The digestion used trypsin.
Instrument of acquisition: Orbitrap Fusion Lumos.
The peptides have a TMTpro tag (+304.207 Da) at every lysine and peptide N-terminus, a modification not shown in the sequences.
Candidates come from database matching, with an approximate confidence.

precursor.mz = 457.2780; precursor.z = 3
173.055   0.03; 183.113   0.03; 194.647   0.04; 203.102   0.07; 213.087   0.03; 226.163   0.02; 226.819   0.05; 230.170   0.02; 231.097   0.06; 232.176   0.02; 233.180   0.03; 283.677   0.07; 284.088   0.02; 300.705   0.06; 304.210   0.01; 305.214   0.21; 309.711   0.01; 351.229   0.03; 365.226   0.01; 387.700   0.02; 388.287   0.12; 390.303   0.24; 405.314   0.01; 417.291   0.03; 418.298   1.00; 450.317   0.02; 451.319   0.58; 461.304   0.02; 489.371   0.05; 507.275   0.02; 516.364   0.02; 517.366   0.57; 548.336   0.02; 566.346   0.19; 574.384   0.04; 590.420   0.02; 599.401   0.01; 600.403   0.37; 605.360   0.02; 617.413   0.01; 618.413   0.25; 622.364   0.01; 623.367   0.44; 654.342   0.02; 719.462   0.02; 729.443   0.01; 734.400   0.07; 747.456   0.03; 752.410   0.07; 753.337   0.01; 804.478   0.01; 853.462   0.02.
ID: IVTEGDK
Confidence in the match: firm, 99%
PTMs: only the fixed ones
Error: +0.9 ppm
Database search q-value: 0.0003
Residues whose order the peaks leave open: none
Annotation: y1 = 451.319, y1++ = 226.163, y2 = 566.346, y2++ = 283.677, y3 = 623.367, y4 = 752.410, y5 = 853.462, b1 = 418.298, b2 = 517.366, b3 = 618.413, b4 = 747.456, b5 = 804.478, y2-H2O = 548.336, y3-H2O = 605.360, y4-H2O = 734.400, b3-H2O = 600.403, b4-H2O = 729.443, a1 = 390.303, a2 = 489.371, a3 = 590.420, a4 = 719.462, internal GD = 173.055, internal TE-CO = 203.102, internal TE-H2O = 213.087, internal TE = 231.097, intact tag = 305.214